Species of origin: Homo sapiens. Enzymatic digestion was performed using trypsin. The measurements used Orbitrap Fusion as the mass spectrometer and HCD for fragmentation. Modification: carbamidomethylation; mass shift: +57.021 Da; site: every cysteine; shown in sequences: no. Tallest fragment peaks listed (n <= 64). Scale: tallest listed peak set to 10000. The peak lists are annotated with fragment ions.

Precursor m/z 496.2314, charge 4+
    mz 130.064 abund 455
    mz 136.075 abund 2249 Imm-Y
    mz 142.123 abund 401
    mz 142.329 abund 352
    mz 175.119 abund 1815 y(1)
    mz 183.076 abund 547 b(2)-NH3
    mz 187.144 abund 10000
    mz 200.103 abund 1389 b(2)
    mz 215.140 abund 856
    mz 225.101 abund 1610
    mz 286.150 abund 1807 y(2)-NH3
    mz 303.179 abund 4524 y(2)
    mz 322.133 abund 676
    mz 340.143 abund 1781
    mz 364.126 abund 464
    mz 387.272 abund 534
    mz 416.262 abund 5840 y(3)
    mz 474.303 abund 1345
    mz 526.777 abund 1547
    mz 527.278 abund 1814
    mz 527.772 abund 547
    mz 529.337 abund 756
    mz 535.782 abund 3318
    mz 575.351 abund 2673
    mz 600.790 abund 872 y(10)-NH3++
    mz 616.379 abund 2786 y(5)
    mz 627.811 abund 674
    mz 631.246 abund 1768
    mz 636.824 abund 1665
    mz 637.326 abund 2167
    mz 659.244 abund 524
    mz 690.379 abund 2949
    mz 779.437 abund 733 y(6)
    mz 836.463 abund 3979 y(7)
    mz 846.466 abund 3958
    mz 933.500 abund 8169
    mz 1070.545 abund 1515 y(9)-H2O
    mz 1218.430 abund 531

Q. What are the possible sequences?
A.
#1 AQDYTWEDHGYSLIQR [99%]

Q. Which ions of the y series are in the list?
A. y1, y2, y3, y5, y6 and y7.